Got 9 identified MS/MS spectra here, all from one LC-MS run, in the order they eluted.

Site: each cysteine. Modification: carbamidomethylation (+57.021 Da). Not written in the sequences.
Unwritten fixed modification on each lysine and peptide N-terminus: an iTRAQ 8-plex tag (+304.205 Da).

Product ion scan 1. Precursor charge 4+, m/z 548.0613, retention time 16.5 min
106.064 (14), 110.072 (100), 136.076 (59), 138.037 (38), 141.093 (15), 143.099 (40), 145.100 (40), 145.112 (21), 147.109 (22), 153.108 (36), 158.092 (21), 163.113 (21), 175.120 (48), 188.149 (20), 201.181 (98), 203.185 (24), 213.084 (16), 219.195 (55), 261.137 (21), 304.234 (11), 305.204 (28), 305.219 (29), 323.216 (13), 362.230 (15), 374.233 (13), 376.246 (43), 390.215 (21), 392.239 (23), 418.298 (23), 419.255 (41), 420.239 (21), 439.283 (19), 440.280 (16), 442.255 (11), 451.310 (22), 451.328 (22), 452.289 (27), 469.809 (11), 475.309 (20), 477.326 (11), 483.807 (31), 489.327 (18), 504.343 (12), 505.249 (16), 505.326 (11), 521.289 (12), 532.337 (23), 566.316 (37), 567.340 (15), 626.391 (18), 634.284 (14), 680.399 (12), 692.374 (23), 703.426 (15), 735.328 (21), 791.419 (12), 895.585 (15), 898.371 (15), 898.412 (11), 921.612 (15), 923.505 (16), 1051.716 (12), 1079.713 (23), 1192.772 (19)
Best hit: KGTAILVYTEDQSR
Est. probability: 99%
Error: -6.9 ppm
Peak annotations: 136.076 = immonium Y; 158.092 = y1-NH3+; 175.120 = y1+; 390.215 = y3+; 439.283 = b3-H2O++; 475.309 = b4-NH3++; 483.807 = b4++; 634.284 = y5+; 735.328 = y6+; 895.585 = b3+; 1051.716 = a5+; 1079.713 = b5+; 1192.772 = b6+

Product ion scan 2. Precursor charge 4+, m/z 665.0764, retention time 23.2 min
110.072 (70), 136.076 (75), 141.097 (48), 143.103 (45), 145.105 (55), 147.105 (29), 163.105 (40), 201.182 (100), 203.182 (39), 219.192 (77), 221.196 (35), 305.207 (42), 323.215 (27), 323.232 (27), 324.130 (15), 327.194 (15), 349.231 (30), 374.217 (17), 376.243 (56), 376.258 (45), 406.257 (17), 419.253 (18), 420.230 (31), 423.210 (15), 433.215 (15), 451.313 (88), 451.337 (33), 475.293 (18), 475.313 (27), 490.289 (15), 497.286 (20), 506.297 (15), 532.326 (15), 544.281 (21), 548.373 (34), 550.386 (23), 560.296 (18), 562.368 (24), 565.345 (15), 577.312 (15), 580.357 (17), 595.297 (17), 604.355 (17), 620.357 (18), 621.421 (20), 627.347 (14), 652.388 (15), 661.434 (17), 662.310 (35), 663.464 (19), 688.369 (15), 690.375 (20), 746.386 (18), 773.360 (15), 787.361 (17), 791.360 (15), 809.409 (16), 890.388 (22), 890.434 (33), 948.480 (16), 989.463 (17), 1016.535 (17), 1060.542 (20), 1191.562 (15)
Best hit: AVTNEEEGGYSGVAVVEETEAGR
Est. probability: 90%
Error: -0.2 ppm | From protein: Plastid lipid-associated protein/fibrillin conserved domain-containing protein (Ahy_A04g021162, A0A445DJV5) | Location: 64-86
Peak annotations: 136.076 = immonium Y; 376.243 = b1+; 475.313 = b2+; 548.373 = a3+; 662.310 = y6+; 791.360 = y7+; 890.434 = y8+; 948.480 = b6+; 1060.542 = y10+; 1191.562 = b9+

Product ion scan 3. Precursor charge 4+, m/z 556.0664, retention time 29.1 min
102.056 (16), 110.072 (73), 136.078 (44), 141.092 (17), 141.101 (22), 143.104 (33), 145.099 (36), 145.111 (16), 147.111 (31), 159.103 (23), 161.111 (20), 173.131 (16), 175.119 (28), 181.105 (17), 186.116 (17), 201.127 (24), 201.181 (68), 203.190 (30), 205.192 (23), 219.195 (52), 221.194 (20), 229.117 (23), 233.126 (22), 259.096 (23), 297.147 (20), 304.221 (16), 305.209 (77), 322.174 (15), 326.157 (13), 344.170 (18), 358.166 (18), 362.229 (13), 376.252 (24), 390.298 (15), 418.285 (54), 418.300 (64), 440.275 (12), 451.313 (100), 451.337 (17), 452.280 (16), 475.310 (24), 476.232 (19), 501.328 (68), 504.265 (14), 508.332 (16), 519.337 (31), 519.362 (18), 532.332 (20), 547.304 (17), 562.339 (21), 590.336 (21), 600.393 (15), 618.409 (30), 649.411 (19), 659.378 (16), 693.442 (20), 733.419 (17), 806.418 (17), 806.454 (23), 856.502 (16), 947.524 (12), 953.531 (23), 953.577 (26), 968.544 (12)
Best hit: ITVEEALAHPYLEK
Est. probability: 99%
Error: -11.3 ppm | From protein: mitogen-activated protein kinase (Ahy_B03g068469, A0A445A9S8) | Location: 331-344
Peak annotations: 102.056 = immonium E; 110.072 = immonium H; 136.078 = immonium Y; 305.209 = tag ion; 390.298 = a1+; 418.300 = b1+; 451.313 = y1+; 501.328 = b2-H2O+; 519.337 = b2+; 562.339 = y2-H2O+; 600.393 = b3-H2O+; 618.409 = b3+; 693.442 = y3+; 856.502 = y4+; 947.524 = b6+; 953.577 = y5+

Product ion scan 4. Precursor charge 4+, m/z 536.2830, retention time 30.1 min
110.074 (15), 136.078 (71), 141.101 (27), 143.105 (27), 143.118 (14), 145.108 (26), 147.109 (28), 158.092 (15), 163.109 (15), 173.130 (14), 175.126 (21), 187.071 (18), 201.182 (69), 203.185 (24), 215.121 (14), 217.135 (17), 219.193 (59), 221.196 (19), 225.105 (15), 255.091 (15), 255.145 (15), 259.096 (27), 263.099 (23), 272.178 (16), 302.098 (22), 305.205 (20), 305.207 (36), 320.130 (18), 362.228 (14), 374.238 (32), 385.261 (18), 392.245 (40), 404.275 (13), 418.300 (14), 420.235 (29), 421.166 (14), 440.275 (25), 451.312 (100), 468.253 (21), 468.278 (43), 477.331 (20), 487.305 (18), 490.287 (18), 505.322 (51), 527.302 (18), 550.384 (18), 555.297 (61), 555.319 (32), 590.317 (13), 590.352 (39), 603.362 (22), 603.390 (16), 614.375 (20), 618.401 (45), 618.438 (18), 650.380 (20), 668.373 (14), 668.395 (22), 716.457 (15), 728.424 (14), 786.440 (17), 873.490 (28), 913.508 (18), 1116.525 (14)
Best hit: YSIFDGEIGQNYK
Est. probability: 99%
Error: -10.5 ppm | From protein: Bet v I/Major latex protein domain-containing protein (Ahy_B07g088131, A0A444YDU9) | Location: 85-97
Peak annotations: 136.078 = immonium Y; 302.098 = internal DGE; 420.235 = y4-NH3++; 440.275 = a1+; 451.312 = y1+; 468.278 = b1+; 555.297 = b2+; 614.375 = y2+; 650.380 = b3-H2O+; 668.395 = b3+; 728.424 = y3+; 913.508 = y5+

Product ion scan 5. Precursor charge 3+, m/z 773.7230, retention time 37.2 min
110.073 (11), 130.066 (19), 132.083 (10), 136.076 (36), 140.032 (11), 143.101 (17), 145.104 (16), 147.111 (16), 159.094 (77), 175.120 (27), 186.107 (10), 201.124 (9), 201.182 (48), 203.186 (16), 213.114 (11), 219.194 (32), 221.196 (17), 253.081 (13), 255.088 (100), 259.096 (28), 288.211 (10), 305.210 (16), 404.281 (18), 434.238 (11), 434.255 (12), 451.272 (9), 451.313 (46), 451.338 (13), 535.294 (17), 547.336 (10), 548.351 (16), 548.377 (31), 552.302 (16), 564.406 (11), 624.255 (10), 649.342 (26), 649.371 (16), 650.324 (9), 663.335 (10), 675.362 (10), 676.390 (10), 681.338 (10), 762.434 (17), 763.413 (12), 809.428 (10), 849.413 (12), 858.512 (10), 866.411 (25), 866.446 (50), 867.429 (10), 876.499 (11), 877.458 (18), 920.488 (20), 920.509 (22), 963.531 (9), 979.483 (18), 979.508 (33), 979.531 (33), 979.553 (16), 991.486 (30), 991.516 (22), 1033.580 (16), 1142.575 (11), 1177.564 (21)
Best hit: TENLDNWYLGQETYIR
Est. probability: 99%
Error: -0.6 ppm
Peak annotations: 136.076 = immonium Y; 159.094 = immonium W; 175.120 = y1+; 434.238 = y3-NH3+; 451.272 = y3+; 535.294 = b2+; 649.342 = b3+; 663.335 = y5-H2O+; 762.434 = b4+; 809.428 = y6+; 849.413 = y7-NH3+; 866.446 = y7+; 877.458 = b5+; 979.531 = y8+; 991.486 = b6+; 1142.575 = y9+; 1177.564 = b7+

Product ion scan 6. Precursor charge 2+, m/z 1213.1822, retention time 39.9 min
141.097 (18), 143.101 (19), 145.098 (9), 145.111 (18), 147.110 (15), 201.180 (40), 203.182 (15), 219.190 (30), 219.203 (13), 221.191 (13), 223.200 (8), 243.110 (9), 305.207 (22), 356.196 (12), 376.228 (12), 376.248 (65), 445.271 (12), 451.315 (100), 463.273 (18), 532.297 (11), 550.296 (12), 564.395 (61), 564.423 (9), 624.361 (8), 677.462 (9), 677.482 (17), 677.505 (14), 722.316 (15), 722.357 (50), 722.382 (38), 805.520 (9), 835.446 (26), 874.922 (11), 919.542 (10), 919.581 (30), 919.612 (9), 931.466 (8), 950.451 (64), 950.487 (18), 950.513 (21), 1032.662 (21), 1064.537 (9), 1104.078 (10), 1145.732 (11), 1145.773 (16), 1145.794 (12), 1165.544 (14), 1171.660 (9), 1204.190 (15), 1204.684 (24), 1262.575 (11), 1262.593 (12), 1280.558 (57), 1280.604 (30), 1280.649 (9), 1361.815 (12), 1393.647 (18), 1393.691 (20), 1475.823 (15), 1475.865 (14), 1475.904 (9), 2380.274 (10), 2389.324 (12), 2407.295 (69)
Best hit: ASSGDLDNTDIINQILK
Est. probability: 99%
Error: +7.3 ppm
Peak annotations: 376.248 = b1+; 445.271 = b2-H2O+; 451.315 = y1+; 463.273 = b2+; 532.297 = b3-H2O+; 564.395 = y2+; 677.482 = y3+; 722.357 = b5+; 835.446 = b6+; 919.581 = y5+; 950.487 = b7+; 1032.662 = y6+; 1064.537 = b8+; 1145.773 = y7+; 1165.544 = b9+; 1204.190 = p-H2O++; 1204.684 = p-H2O++ M+1; 1262.575 = b10-H2O+; 1280.604 = b10+; 1361.815 = y9+; 1393.691 = b11+; 1475.865 = y10+

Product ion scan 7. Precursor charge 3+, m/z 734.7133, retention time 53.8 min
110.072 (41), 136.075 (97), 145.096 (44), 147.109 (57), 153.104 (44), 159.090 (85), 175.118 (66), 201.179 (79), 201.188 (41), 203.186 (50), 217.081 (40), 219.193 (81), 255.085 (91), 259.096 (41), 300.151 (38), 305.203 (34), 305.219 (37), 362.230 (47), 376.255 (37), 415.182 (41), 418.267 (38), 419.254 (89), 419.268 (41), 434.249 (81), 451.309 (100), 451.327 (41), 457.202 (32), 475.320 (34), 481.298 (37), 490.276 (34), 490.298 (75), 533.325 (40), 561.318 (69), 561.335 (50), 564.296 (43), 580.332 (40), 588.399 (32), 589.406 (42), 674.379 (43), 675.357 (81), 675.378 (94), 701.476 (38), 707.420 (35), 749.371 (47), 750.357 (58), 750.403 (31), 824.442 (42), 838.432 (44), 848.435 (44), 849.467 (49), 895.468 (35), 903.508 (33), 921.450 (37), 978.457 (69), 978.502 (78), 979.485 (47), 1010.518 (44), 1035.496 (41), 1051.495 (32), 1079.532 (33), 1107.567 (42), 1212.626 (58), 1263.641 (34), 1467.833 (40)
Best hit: NAANYTALTPMWFLER
Est. probability: 99%
Error: -3.0 ppm | From protein: Acetate/butyrate--CoA ligase AAE7, peroxisomal (Ahy_A01g001052, A0A445ELW5) | Location: 12-27
Peak annotations: 136.075 = immonium Y; 159.090 = immonium W; 175.118 = y1+; 415.182 = internal PMW; 419.254 = b1+; 490.298 = b2+; 533.325 = a3+; 561.335 = b3+; 675.378 = b4+; 750.403 = y5+; 838.432 = b5+; 978.502 = y7+; 1010.518 = b7+; 1079.532 = y8+; 1263.641 = y10+

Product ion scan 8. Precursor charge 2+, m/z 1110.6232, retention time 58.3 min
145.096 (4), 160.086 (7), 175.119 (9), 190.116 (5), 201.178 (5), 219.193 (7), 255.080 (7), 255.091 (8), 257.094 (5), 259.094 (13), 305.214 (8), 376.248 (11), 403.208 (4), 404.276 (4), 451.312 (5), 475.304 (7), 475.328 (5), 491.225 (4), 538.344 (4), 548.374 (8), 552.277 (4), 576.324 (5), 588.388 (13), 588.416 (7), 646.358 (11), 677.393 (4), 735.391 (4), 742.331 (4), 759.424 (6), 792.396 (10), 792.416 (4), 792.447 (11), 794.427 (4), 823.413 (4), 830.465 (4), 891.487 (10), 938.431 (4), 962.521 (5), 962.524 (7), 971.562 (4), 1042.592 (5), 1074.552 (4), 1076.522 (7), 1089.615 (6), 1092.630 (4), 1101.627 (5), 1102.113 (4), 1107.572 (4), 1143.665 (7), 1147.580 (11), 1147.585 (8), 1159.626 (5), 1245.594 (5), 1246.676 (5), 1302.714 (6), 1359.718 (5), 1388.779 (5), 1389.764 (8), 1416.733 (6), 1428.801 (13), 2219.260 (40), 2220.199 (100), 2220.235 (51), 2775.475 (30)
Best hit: ASTLDGIDSLLSIVQMPR
Est. probability: 90%
Error: +8.1 ppm
Peak annotations: 175.119 = y1+; 305.214 = tag ion; 376.248 = b1+; 403.208 = y3+; 677.393 = y12-H2O++; 792.447 = b5+; 830.465 = y7+; 1101.627 = p-H2O++; 1102.113 = p-NH3++; 1143.665 = y10+; 1428.801 = y13+; 2220.235 = p+

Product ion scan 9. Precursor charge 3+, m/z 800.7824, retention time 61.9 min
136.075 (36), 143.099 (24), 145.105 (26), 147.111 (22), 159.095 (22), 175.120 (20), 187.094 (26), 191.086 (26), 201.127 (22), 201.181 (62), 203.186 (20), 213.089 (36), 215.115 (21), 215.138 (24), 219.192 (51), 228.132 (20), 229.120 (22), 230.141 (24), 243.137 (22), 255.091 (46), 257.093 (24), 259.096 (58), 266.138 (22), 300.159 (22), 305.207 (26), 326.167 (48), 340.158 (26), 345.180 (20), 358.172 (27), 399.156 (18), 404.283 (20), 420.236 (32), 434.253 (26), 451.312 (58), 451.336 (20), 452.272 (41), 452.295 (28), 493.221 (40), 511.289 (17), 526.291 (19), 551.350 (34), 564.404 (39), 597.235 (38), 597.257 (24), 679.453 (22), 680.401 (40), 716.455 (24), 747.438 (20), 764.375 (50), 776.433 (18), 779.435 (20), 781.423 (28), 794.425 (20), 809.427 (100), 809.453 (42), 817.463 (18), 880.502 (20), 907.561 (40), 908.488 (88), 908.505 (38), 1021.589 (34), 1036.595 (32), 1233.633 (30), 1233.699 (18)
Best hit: FVEEVLETIELDDIK
Est. probability: 99%
Error: -1.8 ppm | From protein: ABC transporter domain-containing protein (Ahy_B01g056447, A0A445AZ12) | Location: 976-990
Peak annotations: 451.312 = y1+; 452.272 = b1+; 551.350 = b2+; 564.404 = y2+; 680.401 = b3+; 776.433 = y4-H2O+; 809.427 = b4+; 908.505 = b5+; 1021.589 = b6+; 1036.595 = y6+; 1233.699 = y8-NH3+

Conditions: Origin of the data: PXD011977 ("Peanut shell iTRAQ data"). This one is from Arachis hypogaea. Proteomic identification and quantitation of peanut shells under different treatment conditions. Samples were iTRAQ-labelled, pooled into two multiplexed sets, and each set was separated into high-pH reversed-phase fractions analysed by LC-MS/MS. Recorded for this sample: run type: fraction series; material: shell; extract: high-pH reversed-phase peptide fraction; itraq channels: mixed treatment conditions. Cleavage enzyme: trypsin. The spectra were recorded on TripleTOF 5600.